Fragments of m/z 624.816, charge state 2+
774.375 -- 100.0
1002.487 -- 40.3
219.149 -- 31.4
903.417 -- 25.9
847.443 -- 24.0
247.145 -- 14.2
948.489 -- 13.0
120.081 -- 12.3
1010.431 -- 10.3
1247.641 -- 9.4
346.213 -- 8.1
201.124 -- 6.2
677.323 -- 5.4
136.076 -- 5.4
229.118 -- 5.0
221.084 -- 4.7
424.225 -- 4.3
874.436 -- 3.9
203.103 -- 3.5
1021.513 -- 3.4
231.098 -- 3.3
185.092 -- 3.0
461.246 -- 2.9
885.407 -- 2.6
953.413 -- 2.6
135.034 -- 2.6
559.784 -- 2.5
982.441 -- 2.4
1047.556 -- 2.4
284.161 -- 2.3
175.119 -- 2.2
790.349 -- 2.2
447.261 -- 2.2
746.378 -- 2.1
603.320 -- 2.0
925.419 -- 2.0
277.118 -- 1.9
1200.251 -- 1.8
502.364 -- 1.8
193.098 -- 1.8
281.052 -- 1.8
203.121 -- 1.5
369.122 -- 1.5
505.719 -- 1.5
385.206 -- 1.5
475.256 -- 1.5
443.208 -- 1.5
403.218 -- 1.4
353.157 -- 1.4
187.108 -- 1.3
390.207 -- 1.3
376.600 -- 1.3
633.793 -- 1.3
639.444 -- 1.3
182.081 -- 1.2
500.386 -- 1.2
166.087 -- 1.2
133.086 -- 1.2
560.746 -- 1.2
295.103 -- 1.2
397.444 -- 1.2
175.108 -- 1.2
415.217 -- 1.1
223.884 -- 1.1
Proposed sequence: FVVEPSEATNR (prob. 99%)
Elemental formula: C54H85N15O19; Calculated monoisotopic mass: 1247.6146 Da; Precursor neutral mass: 1247.617 Da; Order not fixed by the main ion series: F1-V2, S6-E7, T9-N10
Peak labels: {"175.119": "y1", "390.207": "y3", "461.246": "y4", "677.323": "y6", "774.375": "y7", "903.417": "y8", "1002.487": "y9", "247.145": "b2", "346.213": "b3", "475.256": "b4", "885.407": "y8-18", "443.208": "y8-18^2", "219.149": "a2", "447.261": "a4", "185.092": "internal PS", "201.124": "internal VE-28", "229.118": "internal VE", "120.081": "imm. F"}

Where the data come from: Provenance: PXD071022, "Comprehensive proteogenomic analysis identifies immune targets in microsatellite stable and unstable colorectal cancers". The material is from Homo sapiens. Sample conditions: material: primary tumor tissue (colon); clinical group: colorectal adenocarcinoma; extract: HLA class I peptides (W6/32 immunoprecipitation). These are peptides measured without any protease digest. Acquired on Orbitrap Ascend.